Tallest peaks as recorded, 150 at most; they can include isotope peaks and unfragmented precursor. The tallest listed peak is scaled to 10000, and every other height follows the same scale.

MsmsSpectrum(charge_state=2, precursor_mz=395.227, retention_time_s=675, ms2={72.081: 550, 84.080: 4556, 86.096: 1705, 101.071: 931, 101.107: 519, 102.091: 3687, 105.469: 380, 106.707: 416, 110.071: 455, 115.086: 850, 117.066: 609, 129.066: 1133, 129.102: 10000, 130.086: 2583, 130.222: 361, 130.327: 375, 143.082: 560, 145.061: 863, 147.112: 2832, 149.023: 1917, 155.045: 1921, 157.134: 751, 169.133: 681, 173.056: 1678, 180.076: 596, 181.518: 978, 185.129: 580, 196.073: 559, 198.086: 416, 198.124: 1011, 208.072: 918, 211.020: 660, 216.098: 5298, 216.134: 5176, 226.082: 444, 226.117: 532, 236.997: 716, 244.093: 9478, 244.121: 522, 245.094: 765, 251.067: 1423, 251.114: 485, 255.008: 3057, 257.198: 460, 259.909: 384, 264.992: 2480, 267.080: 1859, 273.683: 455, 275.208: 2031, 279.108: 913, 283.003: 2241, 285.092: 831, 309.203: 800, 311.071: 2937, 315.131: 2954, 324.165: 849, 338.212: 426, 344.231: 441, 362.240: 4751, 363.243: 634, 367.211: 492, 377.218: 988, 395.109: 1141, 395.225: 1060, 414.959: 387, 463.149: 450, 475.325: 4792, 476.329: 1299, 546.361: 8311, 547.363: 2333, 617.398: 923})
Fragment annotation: 147.112 y(1) +K, 275.208 y(2) +K, 362.240 y(3) +S, 475.325 y(4) +I, 546.361 y(5) +A, 273.683 y(5)^2, 244.093 b(2) +NE, 315.131 b(3) +A, 129.102 y(1)-H2O, 130.086 y(1)-NH3, 257.198 y(2)-H2O, 344.231 y(3)-H2O, 226.082 b(2)-H2O, 216.098 a(2), 395.225 precursor^2, 157.134 int AI-CO, 185.129 int AI, 198.124 int SK-H2O, 216.134 int SK, 84.080 imm(K-NH3), 86.096 imm(L/I), 101.107 imm(K), 245.094 b(2) 13C, 363.243 y(3) 13C, 476.329 y(4) 13C, 547.363 y(5) 13C
First choice: NEAISKK
Reliability: 0.99
Next best: nothing close
Modifications: none; Chemical formula: C33H60N10O12; Calculated monoisotopic mass: 788.4392 Da; Share of listed intensity explained: 62%; Backbone bonds with an ion: 5 of 6; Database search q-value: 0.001; Organism: Homo sapiens; Neutral mass: 788.439 Da; Residues whose order the peaks leave open: N1-E2

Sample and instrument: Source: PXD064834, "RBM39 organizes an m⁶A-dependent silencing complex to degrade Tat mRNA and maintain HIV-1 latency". The sample comes from Homo sapiens. Experimental condition: strain: J-Lat 10.6 (latently HIV-1-infected Jurkat); material: cell lysate; extract: RNA pull-down eluate. The peptides come from proteins digested with trypsin. Spectra were recorded on Orbitrap Fusion Lumos using HCD fragmentation.